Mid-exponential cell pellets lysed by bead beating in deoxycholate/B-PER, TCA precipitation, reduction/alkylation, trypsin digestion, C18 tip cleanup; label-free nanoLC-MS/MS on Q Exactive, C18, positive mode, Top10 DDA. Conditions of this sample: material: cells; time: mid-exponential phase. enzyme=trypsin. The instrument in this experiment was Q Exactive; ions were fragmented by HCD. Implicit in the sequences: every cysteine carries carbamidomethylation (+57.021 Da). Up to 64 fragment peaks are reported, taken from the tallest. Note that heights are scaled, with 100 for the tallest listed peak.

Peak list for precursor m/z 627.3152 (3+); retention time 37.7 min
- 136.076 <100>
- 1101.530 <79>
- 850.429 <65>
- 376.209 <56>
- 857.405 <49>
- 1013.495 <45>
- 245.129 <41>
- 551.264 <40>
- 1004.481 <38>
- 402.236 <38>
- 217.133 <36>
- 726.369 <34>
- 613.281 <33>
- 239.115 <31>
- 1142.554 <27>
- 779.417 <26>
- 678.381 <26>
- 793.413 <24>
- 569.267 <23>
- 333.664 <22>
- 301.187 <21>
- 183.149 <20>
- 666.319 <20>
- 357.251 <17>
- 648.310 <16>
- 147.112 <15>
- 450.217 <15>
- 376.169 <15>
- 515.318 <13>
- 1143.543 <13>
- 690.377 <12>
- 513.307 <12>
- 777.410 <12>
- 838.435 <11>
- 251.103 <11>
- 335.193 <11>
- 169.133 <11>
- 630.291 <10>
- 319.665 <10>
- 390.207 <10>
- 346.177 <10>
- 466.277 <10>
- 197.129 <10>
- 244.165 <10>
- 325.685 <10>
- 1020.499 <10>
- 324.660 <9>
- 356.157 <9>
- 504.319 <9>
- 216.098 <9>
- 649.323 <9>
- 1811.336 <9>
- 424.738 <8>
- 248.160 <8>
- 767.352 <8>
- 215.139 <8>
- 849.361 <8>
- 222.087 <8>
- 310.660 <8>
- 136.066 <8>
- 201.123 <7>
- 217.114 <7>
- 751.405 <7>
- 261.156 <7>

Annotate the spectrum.
147.112 is y1 +K, 248.160 is y2 +T, 335.193 is y3 +S, 450.217 is y4 +D, 613.281 is y5 +Y, 726.369 is y6 +I, 857.405 is y7 +M, 1004.481 is y8 +F, 1101.530 is y9 +P, 551.264 is y9^2, 239.115 is b2 +TH, 569.267 is b5 +SKD, 666.319 is b6 +P, 333.664 is b6^2, 390.207 is b7^2 +I, 648.310 is b6-H2O, 324.660 is b6-H2O^2, 217.133 is int. PF-CO, 245.129 is int. PF, 376.169 is int. PFM, 136.076 is imm. Y

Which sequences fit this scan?
THSKDPIPFMIYDSTK, confident
Likely interfering peptide: YSISNTAEYGDYITGPK/3 at m/z 626.96, with 244.165 is y2, 251.103 is b2, 301.187 is y3, 402.236 is y4, 515.318 is y5, 678.381 is y6, 793.413 is y7, 850.429 is y8, 1013.495 is y9